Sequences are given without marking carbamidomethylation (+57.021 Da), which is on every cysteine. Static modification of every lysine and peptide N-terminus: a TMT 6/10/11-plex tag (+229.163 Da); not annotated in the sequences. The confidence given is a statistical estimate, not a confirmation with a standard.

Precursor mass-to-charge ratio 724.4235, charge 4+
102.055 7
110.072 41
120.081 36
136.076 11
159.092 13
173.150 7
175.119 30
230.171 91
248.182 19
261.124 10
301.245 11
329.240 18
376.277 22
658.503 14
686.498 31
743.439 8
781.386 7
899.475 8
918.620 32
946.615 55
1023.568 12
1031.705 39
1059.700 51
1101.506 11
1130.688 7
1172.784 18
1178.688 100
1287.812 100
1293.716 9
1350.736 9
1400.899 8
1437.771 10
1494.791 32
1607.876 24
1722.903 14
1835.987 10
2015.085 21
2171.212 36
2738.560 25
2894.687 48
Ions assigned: 175.119 [y1]; 1178.688 [y8]; 1293.716 [y9]; 1350.736 [y10]; 1437.771 [y11]; 1494.791 [y12]; 1607.876 [y13]; 1722.903 [y14]; 1835.987 [y15]; 329.240 [b1]; 686.498 [b2]; 946.615 [b4]; 1059.700 [b5]; 1172.784 [b6]; 1287.812 [b7]; 1400.899 [b8]; 743.439 [y4-NH3]; 301.245 [a1]; 658.503 [a2]; 918.620 [a4]; 1031.705 [a5]; 2894.687 [p]; 261.124 [internal PY]; 120.081 [Imm-F]; 136.076 [Imm-Y]; 230.171 [intact tag]
Match: VKPYIIDLGSGN[Deamidated]GTFLNNKR (confidence 99%)
Mods: deamidation on N12
Formula: C123[13C]12H219N30[15N]3O36
Theoretical neutral mass: 2893.6634 Da
Mass error: +0.5 ppm
Share of listed intensity explained: 78%
Taxon: Homo sapiens
Order not shown by the fragments: P3-Y4, G13-K19

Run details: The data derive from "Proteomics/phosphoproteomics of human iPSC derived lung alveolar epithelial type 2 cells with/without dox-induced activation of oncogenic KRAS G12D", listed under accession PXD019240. Sample species: Homo sapiens. Sample details: strain: iPSC line with NKX2-1 GFP and SFTPC tdTomato reporters; material: iPSC-derived alveolar epithelial type 2 cells; genotype: doxycycline-inducible KRAS G12D in AAVS1; extract: whole proteome; tmt mix: doxycycline vs vehicle. The digesting enzyme was trypsin. The instrument was Q Exactive HF-X. Fragments with a clear isotope pattern were recalculated as singly charged ions.